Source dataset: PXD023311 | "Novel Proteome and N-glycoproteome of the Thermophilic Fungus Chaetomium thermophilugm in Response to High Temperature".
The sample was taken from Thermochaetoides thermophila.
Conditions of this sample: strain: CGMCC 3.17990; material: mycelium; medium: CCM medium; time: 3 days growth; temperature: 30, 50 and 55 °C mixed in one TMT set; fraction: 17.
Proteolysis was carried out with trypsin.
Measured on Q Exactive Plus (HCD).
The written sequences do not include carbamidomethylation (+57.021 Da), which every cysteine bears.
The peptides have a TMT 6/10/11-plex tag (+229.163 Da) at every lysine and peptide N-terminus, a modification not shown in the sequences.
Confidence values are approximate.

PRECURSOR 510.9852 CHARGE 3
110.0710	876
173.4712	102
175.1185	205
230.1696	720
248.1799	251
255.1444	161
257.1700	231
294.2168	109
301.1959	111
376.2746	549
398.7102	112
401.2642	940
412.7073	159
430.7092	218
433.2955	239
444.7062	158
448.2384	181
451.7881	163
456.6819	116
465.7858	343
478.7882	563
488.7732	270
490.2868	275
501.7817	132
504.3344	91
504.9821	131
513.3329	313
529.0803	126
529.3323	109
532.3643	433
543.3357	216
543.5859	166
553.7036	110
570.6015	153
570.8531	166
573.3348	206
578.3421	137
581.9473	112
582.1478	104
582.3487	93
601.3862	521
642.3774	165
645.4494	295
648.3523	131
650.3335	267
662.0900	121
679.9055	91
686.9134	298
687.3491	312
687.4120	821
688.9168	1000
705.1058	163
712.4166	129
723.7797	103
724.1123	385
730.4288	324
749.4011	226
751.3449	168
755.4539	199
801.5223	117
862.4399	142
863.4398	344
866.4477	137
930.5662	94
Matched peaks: y1 = 376.27 | y2 = 504.33 | y3 = 601.39 | y3 2+ = 301.20 | y4 = 730.43 | b1 2+ = 294.22 | b3 = 801.52 | b3 2+ = 401.26 | b4 = 930.57 | b4 2+ = 465.79 | b6 2+ = 578.34 | y4-H2O = 712.42 | prec-H2O 3+ = 504.98 | cleaved tag = 230.17
Candidate sequences:
1. KVDEPQK	confident
Molecular formula: C60[13C]12H122N13[15N]3O19 | Monoisotopic mass: 1529.9386 Da | Mass error: -3.1 ppm | Intensity explained: 26% | Cleavages seen: 5 of 6 | Precursor neutral mass: 1529.934 Da